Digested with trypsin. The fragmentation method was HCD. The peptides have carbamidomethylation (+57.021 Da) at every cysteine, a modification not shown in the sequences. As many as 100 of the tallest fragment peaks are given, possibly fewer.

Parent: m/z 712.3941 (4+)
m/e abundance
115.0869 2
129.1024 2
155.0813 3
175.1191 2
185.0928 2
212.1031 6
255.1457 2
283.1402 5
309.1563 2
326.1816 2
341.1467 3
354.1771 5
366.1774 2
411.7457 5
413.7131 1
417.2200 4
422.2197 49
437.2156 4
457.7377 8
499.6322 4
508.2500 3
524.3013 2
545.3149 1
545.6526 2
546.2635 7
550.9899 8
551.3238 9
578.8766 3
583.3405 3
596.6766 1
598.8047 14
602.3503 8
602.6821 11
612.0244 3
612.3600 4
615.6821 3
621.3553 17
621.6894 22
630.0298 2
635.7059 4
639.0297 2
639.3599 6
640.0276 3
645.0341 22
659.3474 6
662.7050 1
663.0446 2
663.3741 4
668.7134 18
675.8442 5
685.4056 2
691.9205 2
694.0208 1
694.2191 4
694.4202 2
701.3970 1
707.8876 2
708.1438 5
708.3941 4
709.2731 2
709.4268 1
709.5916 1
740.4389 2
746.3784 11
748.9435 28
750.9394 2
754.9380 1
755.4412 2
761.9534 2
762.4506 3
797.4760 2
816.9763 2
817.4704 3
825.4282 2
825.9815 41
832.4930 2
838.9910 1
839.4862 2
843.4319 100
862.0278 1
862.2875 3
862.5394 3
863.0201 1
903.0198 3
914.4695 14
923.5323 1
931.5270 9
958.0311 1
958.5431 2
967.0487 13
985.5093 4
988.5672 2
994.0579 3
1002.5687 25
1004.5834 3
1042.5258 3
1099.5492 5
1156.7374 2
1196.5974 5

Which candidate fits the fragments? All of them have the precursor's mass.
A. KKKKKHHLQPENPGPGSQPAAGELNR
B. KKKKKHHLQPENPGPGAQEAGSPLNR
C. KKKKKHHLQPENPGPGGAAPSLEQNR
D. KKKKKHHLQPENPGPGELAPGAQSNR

Best fit: C
In terms of matched b and y ions, the counts are 19 for A, 22 for B, 33 for C and 18 for D.

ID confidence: 99%
Labelled peaks:
y1+: 175.1191
y3+: 417.2200
y4+: 546.2635
y5+: 659.3474
y6+: 746.3784
y7+: 843.4319
y7++: 422.2197
y8+: 914.4695
y8++: 457.7377
y9+: 985.5093
y10+: 1042.5258
y11+: 1099.5492
y12+: 1196.5974
y12++: 598.8047
y14++: 675.8442
b2++: 129.1024
b9+: 1156.7374
b9++: 578.8766
b11++: 691.9205
b12++: 748.9435
b12+++: 499.6322
b13++: 797.4760
b14++: 825.9815
b14+++: 550.9899
b15+++: 583.3405
b16++: 903.0198
b16+++: 602.3503
b17++: 931.5270
b17+++: 621.3553
b18++: 967.0487
b18+++: 645.0341
b19++: 1002.5687
b19+++: 668.7134
y7-H2O+: 825.4282
b14-H2O++: 816.9763
b14-NH3++: 817.4704
b18-NH3++: 958.5431
b19-NH3++: 994.0579
precursor-H2O++++: 707.8876
internal-PG: 155.0813
internal-PS: 185.0928
internal-NP: 212.1031
internal-PGGA: 283.1402
internal-PGPG: 309.1563
internal-PEN: 341.1467
internal-PGGAA: 354.1771
internal-NPGP: 366.1774
internal-PGPGGA: 437.2156
b14+++ iso1: 551.3238
b16+++ iso1: 602.6821
b17+++ iso1: 621.6894
precursor-H2O++++ iso1: 708.1438
precursor-H2O++++ iso2: 708.3941